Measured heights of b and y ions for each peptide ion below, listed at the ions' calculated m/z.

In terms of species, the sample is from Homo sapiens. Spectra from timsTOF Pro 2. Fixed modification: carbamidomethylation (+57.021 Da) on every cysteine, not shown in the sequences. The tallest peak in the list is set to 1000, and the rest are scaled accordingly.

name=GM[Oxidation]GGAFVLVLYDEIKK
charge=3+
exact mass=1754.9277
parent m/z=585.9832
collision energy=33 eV
m/z|INTENSITY|Annotation
275.208|727|y2
388.292|920|y3
504.292|887|y8^2
517.334|860|y4
537.213|500|b6
610.368|753|y10^2
632.361|1000|y5
636.281|720|b7
749.365|600|b8
776.443|860|y14^2
795.425|527|y6
908.509|894|y7
1007.577|573|y8
1120.661|1000|y9
1219.730|527|y10

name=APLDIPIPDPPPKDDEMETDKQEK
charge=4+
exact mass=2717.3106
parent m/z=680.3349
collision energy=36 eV
m/z|INTENSITY|Annotation
397.208|546|b4
504.737|275|y8^2
510.292|315|b5
532.309|480|y4
607.345|278|b6
647.336|623|y5
720.429|546|b7
748.333|377|y12^2
748.384|304|y6
796.859|678|y13^2
817.482|564|b8
845.385|1000|y14^2
877.426|524|y7
893.912|505|y15^2
932.509|370|b9
951.425|414|y16^2
999.952|403|y17^2
1029.562|417|b10
1105.020|388|y19^2
1137.509|278|y9
1252.536|498|y10
1367.563|37|y11

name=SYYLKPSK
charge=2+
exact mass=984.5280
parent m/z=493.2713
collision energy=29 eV
m/z|INTENSITY|Annotation
234.145|761|y2
251.103|713|b2
331.198|644|y3
459.293|1000|y4
572.377|835|y5
735.440|708|y6
839.430|925|b7

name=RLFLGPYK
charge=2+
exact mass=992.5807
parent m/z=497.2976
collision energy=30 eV
m/z|INTENSITY|Annotation
407.229|1000|y3
417.261|266|b3
464.250|458|y4
530.345|591|b4
577.334|493|y5
587.366|601|b5
847.482|340|b7

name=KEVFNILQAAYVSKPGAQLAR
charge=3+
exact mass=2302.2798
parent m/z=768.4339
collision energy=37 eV
m/z|INTENSITY|Annotation
357.213|732|b3
504.282|443|b4
513.806|1000|y10^2
522.298|459|b9^2
615.357|376|y6
618.325|175|b5
639.348|840|b11^2
666.375|531|y13^2
712.410|309|y7
730.404|748|y14^2
731.409|268|b6
786.946|670|y15^2
840.505|397|y8
844.493|273|b7
927.537|464|y9
974.044|742|y18^2
1023.578|536|y19^2
1026.605|474|y10
1029.573|428|b19^2
1043.588|479|b9
1088.100|675|y20^2
1114.625|232|b10
1189.669|366|y11
1277.689|268|b11
1331.743|794|y13
1376.757|428|b12
1459.802|742|y14

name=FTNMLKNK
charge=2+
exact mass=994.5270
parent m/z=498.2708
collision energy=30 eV
m/z|INTENSITY|Annotation
363.166|746|b3
389.251|693|y3
502.335|455|y4
633.375|942|y5
747.418|502|y6
848.466|1000|y7
849.429|323|b7

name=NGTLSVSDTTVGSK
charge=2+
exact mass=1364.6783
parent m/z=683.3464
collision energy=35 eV
m/z|INTENSITY|Annotation
273.119|1000|b3
473.235|239|b5
572.304|459|b6
592.330|483|y6
707.357|311|y7
774.363|675|b8
794.389|727|y8
893.457|416|y9
980.490|421|y10
1093.573|526|y11
1132.548|311|b12

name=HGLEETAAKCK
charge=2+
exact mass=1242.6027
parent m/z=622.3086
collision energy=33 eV
m/z|INTENSITY|Annotation
308.172|655|b3
807.403|638|y7
936.445|1000|y8
1049.530|535|y9
1097.504|776|b10

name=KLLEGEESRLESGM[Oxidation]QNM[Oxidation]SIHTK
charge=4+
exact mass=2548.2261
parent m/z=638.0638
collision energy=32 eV
m/z|INTENSITY|Annotation
484.313|600|b4
541.334|938|b5
585.336|685|y5
732.371|438|y6
799.420|1000|b7
846.414|692|y7
974.472|454|y8

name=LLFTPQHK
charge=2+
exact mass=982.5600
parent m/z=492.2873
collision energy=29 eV
m/z|INTENSITY|Annotation
475.292|473|b4
509.283|946|y4
610.331|851|y5
757.399|1000|y6
870.483|411|y7